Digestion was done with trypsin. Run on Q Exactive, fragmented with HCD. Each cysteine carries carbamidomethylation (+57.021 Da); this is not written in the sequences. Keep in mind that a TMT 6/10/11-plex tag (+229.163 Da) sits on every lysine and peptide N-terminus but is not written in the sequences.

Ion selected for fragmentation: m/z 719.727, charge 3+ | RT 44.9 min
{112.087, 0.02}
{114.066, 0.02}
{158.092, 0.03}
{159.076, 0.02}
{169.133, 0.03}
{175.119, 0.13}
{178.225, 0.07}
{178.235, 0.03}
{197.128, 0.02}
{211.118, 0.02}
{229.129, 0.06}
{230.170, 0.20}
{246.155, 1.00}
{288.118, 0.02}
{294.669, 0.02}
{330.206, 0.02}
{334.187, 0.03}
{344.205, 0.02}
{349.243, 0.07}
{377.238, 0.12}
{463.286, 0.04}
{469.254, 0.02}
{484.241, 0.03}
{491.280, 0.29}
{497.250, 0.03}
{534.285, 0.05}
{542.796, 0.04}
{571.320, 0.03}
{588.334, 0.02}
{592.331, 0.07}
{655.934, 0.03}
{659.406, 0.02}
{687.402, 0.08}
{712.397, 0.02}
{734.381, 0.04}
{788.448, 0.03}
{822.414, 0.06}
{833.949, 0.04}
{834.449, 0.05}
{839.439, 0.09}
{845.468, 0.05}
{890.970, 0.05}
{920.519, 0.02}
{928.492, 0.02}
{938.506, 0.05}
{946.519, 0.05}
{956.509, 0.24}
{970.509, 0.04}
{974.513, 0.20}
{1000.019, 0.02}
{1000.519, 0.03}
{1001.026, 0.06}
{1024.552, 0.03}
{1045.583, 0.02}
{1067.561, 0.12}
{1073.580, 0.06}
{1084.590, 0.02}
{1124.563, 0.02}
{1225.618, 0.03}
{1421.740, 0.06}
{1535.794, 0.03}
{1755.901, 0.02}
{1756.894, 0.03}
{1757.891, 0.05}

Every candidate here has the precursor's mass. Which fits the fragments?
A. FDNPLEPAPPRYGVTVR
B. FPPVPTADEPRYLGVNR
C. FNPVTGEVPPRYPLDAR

C

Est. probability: 0.99
Assignments: 175.12 is y1, 246.16 is y2, 571.32 is y5, 734.38 is y6, 1084.59 is y9, 542.80 is y9^2, 592.33 is y10^2, 833.95 is y15^2, 890.97 is y16^2, 377.24 is b1, 491.28 is b2, 588.33 is b3, 687.40 is b4, 788.45 is b5, 845.47 is b6, 974.51 is b7, 1073.58 is b8, 712.40 is b11^2, 956.51 is b15^2, 158.09 is y1-NH3, 229.13 is y2-NH3, 970.51 is y8-NH3, 1067.56 is y9-NH3, 534.29 is y9-NH3^2, 349.24 is a1, 463.29 is a2, 659.41 is a4, 946.52 is a7, 1045.58 is a8, 159.08 is internal-TG, 169.13 is internal-PV-CO, 197.13 is internal-PV, 288.12 is internal-TGE, 484.24 is internal-PVTGE, 112.09 is imm(R-NH3), 230.17 is cleaved tag, 834.45 is y15^2 13C